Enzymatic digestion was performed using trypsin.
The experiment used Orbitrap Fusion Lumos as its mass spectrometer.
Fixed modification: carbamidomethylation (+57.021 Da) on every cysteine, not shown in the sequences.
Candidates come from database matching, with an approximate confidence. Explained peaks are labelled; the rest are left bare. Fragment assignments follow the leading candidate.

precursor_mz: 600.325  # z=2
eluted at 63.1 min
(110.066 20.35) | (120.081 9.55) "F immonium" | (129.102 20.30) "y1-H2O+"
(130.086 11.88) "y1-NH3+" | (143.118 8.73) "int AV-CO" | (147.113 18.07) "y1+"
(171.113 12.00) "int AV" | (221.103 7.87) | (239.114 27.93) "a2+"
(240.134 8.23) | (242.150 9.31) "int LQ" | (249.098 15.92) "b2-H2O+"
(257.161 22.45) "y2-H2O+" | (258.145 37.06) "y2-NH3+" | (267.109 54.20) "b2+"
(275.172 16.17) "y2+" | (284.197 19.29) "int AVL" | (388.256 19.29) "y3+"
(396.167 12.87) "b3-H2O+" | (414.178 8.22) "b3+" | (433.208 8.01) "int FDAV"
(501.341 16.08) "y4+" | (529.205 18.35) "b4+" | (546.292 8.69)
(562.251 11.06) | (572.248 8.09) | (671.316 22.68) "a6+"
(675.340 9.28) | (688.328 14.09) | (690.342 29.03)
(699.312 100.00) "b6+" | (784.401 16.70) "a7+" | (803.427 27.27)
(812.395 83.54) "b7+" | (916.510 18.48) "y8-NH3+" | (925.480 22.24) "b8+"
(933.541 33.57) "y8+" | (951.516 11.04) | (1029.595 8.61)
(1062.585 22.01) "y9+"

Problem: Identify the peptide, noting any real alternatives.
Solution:
* HEFDAVLLQK: confident, 99%

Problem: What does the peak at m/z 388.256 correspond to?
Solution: The annotation at m/z 388.256 is y3+, which stands for the last 3 residues (LQK), charge 1+.